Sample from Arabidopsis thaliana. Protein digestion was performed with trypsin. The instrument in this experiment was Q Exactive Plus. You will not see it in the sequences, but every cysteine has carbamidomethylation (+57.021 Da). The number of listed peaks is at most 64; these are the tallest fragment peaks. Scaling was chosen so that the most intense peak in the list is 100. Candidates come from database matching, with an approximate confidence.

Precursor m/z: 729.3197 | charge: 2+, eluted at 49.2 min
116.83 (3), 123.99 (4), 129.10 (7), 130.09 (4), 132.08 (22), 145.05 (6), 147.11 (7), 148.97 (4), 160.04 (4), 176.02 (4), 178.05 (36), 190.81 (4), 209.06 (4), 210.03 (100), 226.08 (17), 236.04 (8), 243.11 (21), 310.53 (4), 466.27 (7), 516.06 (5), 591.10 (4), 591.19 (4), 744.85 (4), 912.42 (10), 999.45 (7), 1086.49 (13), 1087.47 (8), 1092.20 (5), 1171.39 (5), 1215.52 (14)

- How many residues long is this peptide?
  Number of residues: 13.

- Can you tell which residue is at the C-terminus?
  K, that is, lysine.

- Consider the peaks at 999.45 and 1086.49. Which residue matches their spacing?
  gap=87.04; residue=serine (S); residue mass=87.03

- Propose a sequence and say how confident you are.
  NQESSSNNMTFAK [99%]

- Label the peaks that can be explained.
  [(147.11, "y1"), (466.27, "y4"), (912.42, "y8"), (999.45, "y9"), (1086.49, "y10"), (1215.52, "y11"), (243.11, "b2"), (129.10, "y1-H2O"), (130.09, "y1-NH3"), (226.08, "b2-NH3")]

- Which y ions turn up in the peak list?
  y1, y4, y8, y9, y10 and y11.

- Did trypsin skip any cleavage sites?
  Count: 0.

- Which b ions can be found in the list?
  b2.